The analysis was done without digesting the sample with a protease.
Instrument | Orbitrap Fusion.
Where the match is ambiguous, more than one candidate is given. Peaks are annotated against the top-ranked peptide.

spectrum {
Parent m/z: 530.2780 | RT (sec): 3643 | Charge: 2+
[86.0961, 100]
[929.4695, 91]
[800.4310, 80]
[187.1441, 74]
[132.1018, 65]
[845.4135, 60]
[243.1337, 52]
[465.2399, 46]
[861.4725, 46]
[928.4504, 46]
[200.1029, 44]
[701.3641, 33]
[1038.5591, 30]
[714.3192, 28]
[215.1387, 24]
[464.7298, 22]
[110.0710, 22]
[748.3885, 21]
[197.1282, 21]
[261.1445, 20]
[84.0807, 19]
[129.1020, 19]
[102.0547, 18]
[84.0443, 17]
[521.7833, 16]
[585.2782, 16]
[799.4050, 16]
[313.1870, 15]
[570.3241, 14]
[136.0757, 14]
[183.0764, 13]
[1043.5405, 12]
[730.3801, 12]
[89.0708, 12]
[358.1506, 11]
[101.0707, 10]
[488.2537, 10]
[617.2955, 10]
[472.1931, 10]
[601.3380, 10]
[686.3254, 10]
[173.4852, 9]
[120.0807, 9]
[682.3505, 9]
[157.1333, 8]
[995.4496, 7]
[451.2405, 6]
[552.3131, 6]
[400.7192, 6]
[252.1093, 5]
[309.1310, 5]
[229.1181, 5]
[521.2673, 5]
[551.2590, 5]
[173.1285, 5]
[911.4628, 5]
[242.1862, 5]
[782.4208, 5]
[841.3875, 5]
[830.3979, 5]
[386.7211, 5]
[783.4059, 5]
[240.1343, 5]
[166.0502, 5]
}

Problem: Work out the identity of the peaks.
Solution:
* 132.10 = y1+ +I
* 261.14 = y2+ +E
* 682.35 = y6+
* 845.41 = y7+ +Y
* 215.14 = b2+ +TL
* 686.33 = b6+
* 799.41 = b7+ +L
* 928.45 = b8+ +E
* 464.73 = b8++
* 243.13 = y2-H2O+
* 197.13 = b2-H2O+
* 187.14 = a2+
* 521.27 = p-H2O++
* 252.11 = internal HN
* 309.13 = internal GHN
* 358.15 = internal YGH
* 472.19 = internal YGHN
* 84.04 = E-H2O immonium
* 86.10 = L/I immonium
* 102.05 = E immonium
* 110.07 = H immonium
* 136.08 = Y immonium

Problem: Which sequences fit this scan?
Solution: TLYGHNLEI, 99%
Another precursor seems to contribute: AQIKEMVEL, charge 2, m/z 530.79; its peaks: b2+ 200.10, b3+ 313.19, b5+ 570.32, b6+ 701.36, y6+ 748.39, b7+ 800.43, y7+ 861.47, b8+ 929.47